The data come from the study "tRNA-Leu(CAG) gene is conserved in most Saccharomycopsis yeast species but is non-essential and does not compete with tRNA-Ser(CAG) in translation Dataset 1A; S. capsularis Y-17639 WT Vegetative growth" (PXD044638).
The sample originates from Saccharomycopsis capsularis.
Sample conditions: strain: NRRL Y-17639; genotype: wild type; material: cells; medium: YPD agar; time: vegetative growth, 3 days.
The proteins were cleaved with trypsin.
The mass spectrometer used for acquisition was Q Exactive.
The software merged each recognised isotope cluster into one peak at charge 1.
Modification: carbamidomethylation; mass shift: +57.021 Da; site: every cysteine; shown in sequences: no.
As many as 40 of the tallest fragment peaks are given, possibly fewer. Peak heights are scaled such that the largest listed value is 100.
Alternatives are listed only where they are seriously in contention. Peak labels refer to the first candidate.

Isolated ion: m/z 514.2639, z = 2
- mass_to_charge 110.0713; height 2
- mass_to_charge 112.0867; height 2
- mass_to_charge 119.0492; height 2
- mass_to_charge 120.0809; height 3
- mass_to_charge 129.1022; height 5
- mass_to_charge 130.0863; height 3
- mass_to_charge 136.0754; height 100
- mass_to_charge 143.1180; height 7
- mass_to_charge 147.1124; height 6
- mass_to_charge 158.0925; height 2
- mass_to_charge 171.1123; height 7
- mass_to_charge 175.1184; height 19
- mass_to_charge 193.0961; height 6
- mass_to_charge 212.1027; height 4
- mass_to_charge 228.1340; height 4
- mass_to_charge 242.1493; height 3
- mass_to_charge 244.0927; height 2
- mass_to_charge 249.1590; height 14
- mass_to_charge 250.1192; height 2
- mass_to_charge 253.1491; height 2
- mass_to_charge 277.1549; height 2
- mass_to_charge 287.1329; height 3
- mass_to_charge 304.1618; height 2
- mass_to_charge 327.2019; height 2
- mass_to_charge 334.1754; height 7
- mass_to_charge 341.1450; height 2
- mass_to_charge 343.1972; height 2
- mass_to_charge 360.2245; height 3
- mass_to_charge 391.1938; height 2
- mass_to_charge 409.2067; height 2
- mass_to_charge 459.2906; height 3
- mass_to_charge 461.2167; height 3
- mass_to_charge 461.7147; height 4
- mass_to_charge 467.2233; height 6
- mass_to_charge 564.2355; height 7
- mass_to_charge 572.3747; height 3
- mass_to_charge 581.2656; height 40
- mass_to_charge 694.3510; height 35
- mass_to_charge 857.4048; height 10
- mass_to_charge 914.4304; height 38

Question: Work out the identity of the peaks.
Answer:
| m/z | ion |
|---|---|
| 175.1184 | y1 |
| 304.1618 | y2 |
| 467.2233 | y3 |
| 581.2656 | y4 |
| 694.3510 | y5 |
| 857.4048 | y6 |
| 914.4304 | y7 |
| 171.1123 | b2 |
| 334.1754 | b3 |
| 158.0925 | y1-NH3 |
| 287.1329 | y2-NH3 |
| 564.2355 | y4-NH3 |
| 143.1180 | a2 |
| 228.1340 | int IN |
| 249.1590 | int YI-CO |
| 277.1549 | int YI |
| 391.1938 | int YIN |
| 112.0867 | imm R-NH3 |
| 136.0754 | imm Y |

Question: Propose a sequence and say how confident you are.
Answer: LGYINYER 0.99

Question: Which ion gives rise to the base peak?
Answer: The signal at m/z 136.0754 corresponds to imm Y, namely the immonium ion of tyrosine.

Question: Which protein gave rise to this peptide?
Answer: M-AAA protease subunit (DASC09_030380, A0AAV5QNH4, Saccharomycopsis crataegensis), residues 814 to 821.

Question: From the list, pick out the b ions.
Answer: b2 and b3.